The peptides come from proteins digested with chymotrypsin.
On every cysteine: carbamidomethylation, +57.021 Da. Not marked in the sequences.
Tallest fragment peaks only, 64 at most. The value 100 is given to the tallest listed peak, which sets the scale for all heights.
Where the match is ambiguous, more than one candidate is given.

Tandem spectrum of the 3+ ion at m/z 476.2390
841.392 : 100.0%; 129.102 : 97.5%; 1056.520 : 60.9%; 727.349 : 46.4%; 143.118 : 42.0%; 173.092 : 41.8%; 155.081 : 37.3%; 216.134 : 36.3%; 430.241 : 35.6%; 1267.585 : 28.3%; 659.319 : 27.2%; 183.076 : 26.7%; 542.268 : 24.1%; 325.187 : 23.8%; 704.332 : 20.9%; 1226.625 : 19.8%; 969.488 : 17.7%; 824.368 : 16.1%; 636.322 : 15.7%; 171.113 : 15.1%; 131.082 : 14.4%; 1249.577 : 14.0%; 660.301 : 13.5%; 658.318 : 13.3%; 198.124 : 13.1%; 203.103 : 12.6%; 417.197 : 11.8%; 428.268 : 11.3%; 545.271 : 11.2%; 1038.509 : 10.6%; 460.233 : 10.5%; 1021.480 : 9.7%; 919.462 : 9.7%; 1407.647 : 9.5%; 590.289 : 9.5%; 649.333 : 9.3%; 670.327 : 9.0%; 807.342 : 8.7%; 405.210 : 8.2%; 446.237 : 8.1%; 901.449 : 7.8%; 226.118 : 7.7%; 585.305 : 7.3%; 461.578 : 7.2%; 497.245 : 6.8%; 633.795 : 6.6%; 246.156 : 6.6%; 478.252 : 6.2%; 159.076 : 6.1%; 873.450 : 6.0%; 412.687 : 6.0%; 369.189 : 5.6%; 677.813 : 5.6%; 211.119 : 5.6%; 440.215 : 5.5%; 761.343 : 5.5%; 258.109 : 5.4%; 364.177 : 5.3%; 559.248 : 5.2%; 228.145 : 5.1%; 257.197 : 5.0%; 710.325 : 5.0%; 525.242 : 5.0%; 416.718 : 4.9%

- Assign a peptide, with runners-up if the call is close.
  EAGISKNGQTREH
Confidence in the match: 0.99

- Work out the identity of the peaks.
  542.268 [y4], 670.327 [y5], 727.349 [y6], 364.177 [y6^2], 841.392 [y7], 969.488 [y8], 1056.520 [y9], 585.305 [y10^2], 1226.625 [y11], 649.333 [y12^2], 258.109 [b3], 636.322 [b12^2], 525.242 [y4-17], 710.325 [y6-17], 824.368 [y7-17], 412.687 [y7-17^2], 1038.509 [y9-18], 183.076 [b2-18], 440.215 [b5-18], 173.092 [a2]

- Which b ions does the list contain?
  b3 and b12.

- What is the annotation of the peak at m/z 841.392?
  It is y7 at m/z 841.392: the last 7 residues (NGQTREH), charge 1+.

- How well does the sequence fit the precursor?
  Calculation gives m/z 476.2393, hence an error of -0.6 ppm.

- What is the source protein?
  Elongation factor 1-alpha (eef-1A.1, P53013), residues 124 to 136.